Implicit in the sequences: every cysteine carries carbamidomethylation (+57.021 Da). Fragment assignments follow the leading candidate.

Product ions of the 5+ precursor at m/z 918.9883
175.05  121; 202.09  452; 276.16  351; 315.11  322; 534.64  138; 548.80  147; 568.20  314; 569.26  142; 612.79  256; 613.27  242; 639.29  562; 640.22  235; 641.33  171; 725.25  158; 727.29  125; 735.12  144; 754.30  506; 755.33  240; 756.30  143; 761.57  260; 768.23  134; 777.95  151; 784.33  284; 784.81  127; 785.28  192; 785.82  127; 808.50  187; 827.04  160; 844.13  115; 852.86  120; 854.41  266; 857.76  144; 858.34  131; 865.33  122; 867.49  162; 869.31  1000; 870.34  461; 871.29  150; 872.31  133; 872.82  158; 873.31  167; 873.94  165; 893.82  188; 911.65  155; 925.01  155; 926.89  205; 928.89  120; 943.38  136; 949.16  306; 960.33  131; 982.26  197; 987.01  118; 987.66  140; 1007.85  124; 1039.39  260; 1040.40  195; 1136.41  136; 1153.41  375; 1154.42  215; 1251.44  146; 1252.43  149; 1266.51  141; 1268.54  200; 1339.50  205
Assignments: 175.05 is y1 | 202.09 is b2 | 276.16 is y2 | 315.11 is b3 | 548.80 is b9 2+ | 568.20 is y4 | 569.26 is y4 isotope | 612.79 is b11 2+ | 639.29 is y5 | 640.22 is y5 isotope | 725.25 is b6 | 754.30 is y6 | 755.33 is y6 isotope | 784.33 is b14 2+ | 857.76 is b15 2+ | 869.31 is y7 | 870.34 is y7 isotope | 873.31 is b23 3+ | 949.16 is b25 3+ | 982.26 is y8 | 987.01 is b26 3+ | 1007.85 is b18 2+ | 1039.39 is y9 | 1040.40 is y9 isotope | 1153.41 is y10 | 1154.42 is y10 isotope | 1251.44 is y11-NH3 | 1268.54 is y11 | 1339.50 is y12
Best hit: SNILCHFSHAGIDDM[Oxidation]ADNTCHFGLNNM[Oxidation]FADNGLDDAYETR, confident
Mods: oxidation on M15 and oxidation on M27
Formula: C191H280N56O69S4
Precursor mass error: +1.0 ppm
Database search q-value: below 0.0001
Taxon: Trichodesmium erythraeum
Neutral mass: 4589.905 Da

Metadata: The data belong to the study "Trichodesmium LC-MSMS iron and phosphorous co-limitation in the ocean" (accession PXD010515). Species: Trichodesmium erythraeum IMS101. The sample: strain: IMS101. The digestion used trypsin. The spectra were recorded on Orbitrap Fusion. Expect fragment mass errors of up to 0.5 m/z.